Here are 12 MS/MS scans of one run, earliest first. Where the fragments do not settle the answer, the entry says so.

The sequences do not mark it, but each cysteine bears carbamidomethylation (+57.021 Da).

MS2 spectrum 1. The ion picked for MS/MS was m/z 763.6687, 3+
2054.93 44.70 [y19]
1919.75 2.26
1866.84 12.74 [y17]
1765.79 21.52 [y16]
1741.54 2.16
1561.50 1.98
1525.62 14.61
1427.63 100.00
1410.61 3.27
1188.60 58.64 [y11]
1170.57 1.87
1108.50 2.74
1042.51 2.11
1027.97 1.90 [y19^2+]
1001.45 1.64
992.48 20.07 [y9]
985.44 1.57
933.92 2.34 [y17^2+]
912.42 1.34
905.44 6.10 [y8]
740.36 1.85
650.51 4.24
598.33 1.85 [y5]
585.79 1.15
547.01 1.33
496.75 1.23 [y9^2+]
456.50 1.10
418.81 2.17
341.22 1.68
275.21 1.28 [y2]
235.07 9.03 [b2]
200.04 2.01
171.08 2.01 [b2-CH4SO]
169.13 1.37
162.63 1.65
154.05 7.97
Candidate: SM[Oxidation]STTSCGCLPVSGSYHGEKK, probability 0.90
PTMs: oxidation on M2 | Chemical formula: C92H149N27O35S3 | Bonds covered: 8 of 20 | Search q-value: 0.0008 | Observed mass: 2287.984 Da | Peptide ends: one end was not made by the enzyme

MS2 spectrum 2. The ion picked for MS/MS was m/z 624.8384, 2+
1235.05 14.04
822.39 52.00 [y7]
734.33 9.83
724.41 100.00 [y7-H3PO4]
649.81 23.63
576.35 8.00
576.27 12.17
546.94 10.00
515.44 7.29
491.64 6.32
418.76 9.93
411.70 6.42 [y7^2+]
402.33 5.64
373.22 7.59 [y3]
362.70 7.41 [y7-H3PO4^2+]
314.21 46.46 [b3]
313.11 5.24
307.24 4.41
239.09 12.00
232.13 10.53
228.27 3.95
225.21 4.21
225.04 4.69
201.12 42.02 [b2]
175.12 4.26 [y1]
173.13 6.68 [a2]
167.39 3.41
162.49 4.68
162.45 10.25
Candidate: SLIIPGKS[Phospho]PTR, probability 0.98
PTMs: phosphorylation on S8 | Chemical formula: C52H94N15O18P | Bonds covered: 5 of 10 | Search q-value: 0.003 | Observed mass: 1247.662 Da | Peptide ends: one end was not made by the enzyme

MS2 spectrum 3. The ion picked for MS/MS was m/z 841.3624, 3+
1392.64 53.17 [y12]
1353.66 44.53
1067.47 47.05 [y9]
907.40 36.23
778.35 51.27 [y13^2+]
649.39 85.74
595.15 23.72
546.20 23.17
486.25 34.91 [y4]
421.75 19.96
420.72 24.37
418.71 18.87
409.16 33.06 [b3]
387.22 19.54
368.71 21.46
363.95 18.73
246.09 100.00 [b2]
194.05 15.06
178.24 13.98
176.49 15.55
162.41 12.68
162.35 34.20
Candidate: MNYTAEQEYPDLSQHNN[Deamidated]HMAK, probability 0.60; else MNYTAEQEYPDLSQHN[Deamidated]NHMAK, probability 0.25; else MNYTAEQEYPDLSQ[Deamidated]HNNHMAK, probability 0.05
Observed mass: 2521.065 Da

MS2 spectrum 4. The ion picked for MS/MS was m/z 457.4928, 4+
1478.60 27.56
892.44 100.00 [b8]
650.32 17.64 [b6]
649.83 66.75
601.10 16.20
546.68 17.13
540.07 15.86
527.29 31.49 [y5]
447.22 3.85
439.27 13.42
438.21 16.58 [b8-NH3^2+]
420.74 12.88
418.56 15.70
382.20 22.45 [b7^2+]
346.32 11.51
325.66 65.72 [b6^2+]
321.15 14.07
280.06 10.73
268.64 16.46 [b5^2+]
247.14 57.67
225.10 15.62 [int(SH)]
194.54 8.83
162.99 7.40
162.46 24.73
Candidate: RGHANNLEFFLSHVGK with an M+1 precursor, probability 0.90
PTMs: none | Chemical formula: C82H124N26O22 | Bonds covered: 5 of 15 | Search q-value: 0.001 | Observed mass: 1825.942 Da (M+1 peak)

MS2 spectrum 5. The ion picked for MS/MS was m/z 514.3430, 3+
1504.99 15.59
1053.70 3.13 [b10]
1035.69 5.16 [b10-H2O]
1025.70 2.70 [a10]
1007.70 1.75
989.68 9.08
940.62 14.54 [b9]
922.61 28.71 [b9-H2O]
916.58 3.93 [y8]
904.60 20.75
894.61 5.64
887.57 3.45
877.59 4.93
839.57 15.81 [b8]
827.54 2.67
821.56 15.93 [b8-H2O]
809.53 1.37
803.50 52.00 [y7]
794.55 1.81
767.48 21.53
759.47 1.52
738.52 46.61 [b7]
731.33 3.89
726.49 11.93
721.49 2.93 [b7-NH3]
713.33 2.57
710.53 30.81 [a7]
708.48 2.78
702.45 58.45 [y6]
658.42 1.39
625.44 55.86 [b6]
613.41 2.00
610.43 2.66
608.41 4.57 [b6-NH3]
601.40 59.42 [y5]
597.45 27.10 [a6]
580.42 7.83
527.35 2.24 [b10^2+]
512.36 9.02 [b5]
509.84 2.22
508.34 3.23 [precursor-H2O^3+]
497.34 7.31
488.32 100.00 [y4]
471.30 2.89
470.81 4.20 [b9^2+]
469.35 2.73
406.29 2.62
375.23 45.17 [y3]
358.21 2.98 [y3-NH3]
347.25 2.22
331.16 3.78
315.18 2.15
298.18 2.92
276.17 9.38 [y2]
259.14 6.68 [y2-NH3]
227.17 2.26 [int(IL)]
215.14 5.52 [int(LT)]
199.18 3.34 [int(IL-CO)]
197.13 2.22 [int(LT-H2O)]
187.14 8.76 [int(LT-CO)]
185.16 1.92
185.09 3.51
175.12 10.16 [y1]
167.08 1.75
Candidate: KLK[Methyl]GAILTTLLVTR, probability 0.45; else K[Methyl]LKGAILTTLLVTR, probability 0.45
Observed mass: 1540.007 Da

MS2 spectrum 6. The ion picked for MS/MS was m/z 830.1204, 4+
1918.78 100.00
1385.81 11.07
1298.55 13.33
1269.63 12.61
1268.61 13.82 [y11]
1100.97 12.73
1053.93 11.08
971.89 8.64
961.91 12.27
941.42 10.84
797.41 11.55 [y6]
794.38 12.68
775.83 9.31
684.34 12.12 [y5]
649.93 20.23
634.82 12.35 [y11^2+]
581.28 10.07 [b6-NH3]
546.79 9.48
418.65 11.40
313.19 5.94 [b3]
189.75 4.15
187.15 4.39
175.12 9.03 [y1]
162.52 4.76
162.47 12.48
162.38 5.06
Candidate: QLAPGMVQQMQSVCTDCN[Deamidated]GEGEVIHEKDR, probability 0.55
Observed mass: 3316.452 Da

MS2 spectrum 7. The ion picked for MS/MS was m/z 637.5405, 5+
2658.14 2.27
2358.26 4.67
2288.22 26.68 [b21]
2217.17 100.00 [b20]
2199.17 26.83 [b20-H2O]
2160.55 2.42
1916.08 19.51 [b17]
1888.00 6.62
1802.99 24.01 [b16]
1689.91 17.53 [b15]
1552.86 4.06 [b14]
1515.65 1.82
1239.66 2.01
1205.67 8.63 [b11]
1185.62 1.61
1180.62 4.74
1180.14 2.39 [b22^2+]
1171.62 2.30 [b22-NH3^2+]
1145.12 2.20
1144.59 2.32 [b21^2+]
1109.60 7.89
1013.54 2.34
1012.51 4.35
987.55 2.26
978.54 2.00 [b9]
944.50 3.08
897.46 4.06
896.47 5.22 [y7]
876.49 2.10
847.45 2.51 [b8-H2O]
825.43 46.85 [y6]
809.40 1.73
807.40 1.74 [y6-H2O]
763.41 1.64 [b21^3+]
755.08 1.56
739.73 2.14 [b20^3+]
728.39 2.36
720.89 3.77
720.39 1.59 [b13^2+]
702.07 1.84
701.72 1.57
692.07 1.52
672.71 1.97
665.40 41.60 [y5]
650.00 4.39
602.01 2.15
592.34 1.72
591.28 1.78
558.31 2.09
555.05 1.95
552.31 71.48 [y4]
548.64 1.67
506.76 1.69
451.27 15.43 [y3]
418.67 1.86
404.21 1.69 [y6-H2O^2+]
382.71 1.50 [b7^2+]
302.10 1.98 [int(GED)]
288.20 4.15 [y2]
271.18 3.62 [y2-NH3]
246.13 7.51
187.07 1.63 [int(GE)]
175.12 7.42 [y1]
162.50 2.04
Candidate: NSKPVHTTILNPHIHLIGEDAACITYIR, probability 0.75
Observed mass: 3182.666 Da

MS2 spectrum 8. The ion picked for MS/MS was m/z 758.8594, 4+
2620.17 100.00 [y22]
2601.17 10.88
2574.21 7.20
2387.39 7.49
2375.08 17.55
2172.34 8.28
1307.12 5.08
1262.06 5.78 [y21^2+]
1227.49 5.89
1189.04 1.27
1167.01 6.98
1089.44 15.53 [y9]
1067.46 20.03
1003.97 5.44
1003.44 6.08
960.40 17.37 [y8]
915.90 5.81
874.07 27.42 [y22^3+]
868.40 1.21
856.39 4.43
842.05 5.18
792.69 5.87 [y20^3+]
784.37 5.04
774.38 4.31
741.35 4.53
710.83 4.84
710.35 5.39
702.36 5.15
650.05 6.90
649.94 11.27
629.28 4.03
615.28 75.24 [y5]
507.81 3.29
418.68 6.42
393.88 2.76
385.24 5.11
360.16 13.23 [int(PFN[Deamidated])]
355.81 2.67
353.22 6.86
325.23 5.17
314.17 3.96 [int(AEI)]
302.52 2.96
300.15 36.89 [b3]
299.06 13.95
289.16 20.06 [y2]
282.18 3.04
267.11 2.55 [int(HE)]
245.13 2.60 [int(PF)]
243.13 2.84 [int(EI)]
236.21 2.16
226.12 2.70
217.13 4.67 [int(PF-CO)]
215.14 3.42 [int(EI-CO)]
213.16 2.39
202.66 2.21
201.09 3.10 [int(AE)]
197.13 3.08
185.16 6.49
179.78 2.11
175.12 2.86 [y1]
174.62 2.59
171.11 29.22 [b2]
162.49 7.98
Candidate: VAEIPFN[Deamidated]STNKYQLSIHETEDPNDNR, probability 0.35; else VAEIPFNSTN[Deamidated]KYQLSIHETEDPNDNR, probability 0.30
Observed mass: 3031.408 Da

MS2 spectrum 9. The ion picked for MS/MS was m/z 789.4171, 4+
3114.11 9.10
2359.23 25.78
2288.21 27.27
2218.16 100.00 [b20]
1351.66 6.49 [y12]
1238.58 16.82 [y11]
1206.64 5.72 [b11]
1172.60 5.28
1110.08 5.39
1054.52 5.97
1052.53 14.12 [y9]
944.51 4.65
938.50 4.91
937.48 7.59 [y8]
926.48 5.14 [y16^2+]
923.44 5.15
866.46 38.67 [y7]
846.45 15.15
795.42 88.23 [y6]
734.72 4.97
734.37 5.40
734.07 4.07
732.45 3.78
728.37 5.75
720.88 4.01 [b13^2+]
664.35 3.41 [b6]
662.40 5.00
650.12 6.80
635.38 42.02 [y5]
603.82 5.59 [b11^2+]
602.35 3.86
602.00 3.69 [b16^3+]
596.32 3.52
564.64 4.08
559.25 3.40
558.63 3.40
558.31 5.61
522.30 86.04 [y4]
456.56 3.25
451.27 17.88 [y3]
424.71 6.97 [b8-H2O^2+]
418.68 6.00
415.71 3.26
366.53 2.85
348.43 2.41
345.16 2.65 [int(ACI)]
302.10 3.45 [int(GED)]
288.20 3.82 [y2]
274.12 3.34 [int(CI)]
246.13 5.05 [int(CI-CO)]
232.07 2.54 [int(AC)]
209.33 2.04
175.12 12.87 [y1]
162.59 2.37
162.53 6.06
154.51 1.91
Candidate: N[Deamidated]SKPVHTTILNPHIHLIGEDAACIAYIR, probability 0.85; else NSKPVHTTILN[Deamidated]PHIHLIGEDAACIAYIR, probability 0.10
PTMs: deamidation on N1 | Chemical formula: C140H224N40O41S | Bonds covered: 15 of 27 | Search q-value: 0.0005 | Observed mass: 3153.639 Da

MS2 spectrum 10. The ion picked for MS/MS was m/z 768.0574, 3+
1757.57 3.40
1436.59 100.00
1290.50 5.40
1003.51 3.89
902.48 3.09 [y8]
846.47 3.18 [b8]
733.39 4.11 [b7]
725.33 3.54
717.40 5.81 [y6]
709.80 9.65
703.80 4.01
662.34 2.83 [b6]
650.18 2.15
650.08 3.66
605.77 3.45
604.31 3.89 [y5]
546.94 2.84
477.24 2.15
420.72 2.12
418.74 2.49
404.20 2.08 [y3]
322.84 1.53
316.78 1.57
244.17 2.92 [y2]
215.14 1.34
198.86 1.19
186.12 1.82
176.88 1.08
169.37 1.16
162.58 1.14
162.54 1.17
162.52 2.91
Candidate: AGKYELAIQCYTNAISLCPK with an M+2 precursor, probability 0.90
PTMs: only the fixed ones | Chemical formula: C101H162N26O31S2 | Bonds covered: 8 of 19 | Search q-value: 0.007 | Observed mass: 2301.150 Da (M+2 peak)

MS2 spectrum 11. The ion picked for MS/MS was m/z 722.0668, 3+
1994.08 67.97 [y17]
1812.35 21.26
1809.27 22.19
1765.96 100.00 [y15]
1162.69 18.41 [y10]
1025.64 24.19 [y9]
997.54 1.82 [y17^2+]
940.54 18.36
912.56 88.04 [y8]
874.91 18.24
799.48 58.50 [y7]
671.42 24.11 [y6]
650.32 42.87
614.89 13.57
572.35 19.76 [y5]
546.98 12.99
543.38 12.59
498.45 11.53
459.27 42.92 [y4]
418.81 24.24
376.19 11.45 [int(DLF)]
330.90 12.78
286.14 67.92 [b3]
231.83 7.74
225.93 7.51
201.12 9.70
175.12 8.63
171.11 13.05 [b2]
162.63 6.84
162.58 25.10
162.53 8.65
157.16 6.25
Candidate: AVDLFLNNDHLIQVLGNVR[Methyl], probability 0.65
Observed mass: 2163.179 Da

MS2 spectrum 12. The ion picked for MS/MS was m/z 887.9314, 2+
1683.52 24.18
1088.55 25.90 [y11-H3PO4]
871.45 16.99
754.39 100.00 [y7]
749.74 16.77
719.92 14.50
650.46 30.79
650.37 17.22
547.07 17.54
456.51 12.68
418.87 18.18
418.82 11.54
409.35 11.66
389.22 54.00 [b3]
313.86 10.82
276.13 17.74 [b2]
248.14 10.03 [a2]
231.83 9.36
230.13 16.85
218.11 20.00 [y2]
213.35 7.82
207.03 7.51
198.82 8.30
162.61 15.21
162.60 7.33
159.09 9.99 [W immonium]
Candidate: QFLISPPAS[Phospho]PPVGWAQ, probability 0.45; else QFLIS[Phospho]PPASPPVGWAQ, probability 0.15
Observed mass: 1773.848 Da

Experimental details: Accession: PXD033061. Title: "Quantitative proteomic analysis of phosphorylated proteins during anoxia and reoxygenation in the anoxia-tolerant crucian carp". The sample under study is from Carassius carassius. Sample conditions: material: brain; extract: phosphopeptides (TiO2 enrichment). Digestion enzyme: trypsin. Acquisition instrument: Q Exactive.